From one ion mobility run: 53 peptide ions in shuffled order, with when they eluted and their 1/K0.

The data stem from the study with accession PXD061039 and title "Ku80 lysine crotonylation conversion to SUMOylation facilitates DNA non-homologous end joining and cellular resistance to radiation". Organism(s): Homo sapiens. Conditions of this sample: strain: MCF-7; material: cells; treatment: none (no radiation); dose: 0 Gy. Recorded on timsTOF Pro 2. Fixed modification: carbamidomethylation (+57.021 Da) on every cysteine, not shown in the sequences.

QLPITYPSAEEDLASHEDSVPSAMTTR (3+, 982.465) RT 53.6 min; 1/K0 = 1.059
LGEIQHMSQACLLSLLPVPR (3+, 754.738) RT 77.6 min; 1/K0 = 0.901
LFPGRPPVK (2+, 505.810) RT 12.8 min; 1/K0 = 0.888
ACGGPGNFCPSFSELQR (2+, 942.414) RT 43.3 min; 1/K0 = 1.146
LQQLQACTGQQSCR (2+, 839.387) RT 9.2 min; 1/K0 = 1.065
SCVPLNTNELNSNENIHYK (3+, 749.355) RT 30.3 min; 1/K0 = 0.959
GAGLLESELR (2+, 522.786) RT 30.5 min; 1/K0 = 0.884
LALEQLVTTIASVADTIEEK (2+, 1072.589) RT 88.7 min; 1/K0 = 1.216
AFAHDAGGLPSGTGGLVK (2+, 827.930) RT 26.9 min; 1/K0 = 1.104
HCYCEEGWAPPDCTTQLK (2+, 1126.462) RT 29.0 min; 1/K0 = 1.208
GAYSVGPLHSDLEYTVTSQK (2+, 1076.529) RT 40.7 min; 1/K0 = 1.242
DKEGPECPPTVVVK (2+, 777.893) RT 16.5 min; 1/K0 = 1.035
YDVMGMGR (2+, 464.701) RT 22.8 min; 1/K0 = 0.809
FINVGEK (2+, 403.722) RT 11.8 min; 1/K0 = 0.767
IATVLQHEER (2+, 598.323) RT 8.0 min; 1/K0 = 0.961
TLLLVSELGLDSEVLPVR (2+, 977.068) RT 83.3 min; 1/K0 = 1.293
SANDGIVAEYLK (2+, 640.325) RT 40.2 min; 1/K0 = 0.964
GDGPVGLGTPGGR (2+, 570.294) RT 16.0 min; 1/K0 = 0.882
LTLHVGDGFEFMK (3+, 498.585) RT 54.3 min; 1/K0 = 0.827
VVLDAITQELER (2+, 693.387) RT 57.5 min; 1/K0 = 1.017
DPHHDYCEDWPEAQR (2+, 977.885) RT 15.0 min; 1/K0 = 1.113
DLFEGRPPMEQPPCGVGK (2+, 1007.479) RT 38.3 min; 1/K0 = 1.162
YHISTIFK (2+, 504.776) RT 23.6 min; 1/K0 = 0.835
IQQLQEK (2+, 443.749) RT 2.3 min; 1/K0 = 0.829
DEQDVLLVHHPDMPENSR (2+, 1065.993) RT 28.9 min; 1/K0 = 1.210
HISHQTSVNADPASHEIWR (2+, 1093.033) RT 13.5 min; 1/K0 = 1.214
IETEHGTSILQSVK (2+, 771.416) RT 21.4 min; 1/K0 = 1.058
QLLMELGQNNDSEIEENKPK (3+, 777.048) RT 36.4 min; 1/K0 = 0.990
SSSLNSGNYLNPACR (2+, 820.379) RT 22.9 min; 1/K0 = 1.062
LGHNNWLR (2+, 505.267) RT 9.7 min; 1/K0 = 0.847
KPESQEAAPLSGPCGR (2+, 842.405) RT 7.7 min; 1/K0 = 1.065
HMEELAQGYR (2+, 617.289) RT 9.3 min; 1/K0 = 0.930
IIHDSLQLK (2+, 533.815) RT 14.3 min; 1/K0 = 0.904
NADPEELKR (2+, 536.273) RT 3.9 min; 1/K0 = 0.871
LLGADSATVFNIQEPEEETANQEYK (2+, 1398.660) RT 59.4 min; 1/K0 = 1.343
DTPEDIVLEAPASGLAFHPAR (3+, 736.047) RT 64.9 min; 1/K0 = 1.014
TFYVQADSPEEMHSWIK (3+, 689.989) RT 47.9 min; 1/K0 = 0.926
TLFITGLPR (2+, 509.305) RT 49.4 min; 1/K0 = 0.879
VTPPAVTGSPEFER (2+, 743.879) RT 29.5 min; 1/K0 = 1.030
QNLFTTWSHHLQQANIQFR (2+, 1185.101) RT 55.2 min; 1/K0 = 1.301
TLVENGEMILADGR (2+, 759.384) RT 45.2 min; 1/K0 = 1.041
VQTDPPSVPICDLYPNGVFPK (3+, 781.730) RT 69.8 min; 1/K0 = 0.977
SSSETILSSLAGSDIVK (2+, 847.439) RT 59.9 min; 1/K0 = 1.093
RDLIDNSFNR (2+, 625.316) RT 17.6 min; 1/K0 = 0.948
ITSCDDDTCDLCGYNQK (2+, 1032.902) RT 17.9 min; 1/K0 = 1.156
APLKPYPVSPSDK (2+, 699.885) RT 12.7 min; 1/K0 = 1.002
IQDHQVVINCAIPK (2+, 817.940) RT 23.5 min; 1/K0 = 1.062
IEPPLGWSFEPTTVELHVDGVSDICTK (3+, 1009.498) RT 78.0 min; 1/K0 = 1.081
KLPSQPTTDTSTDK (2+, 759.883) RT 6.3 min; 1/K0 = 1.024
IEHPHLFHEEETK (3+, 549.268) RT 7.9 min; 1/K0 = 0.831
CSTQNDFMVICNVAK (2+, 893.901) RT 45.5 min; 1/K0 = 1.096
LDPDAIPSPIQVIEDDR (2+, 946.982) RT 75.0 min; 1/K0 = 1.152
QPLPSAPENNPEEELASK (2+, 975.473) RT 32.6 min; 1/K0 = 1.164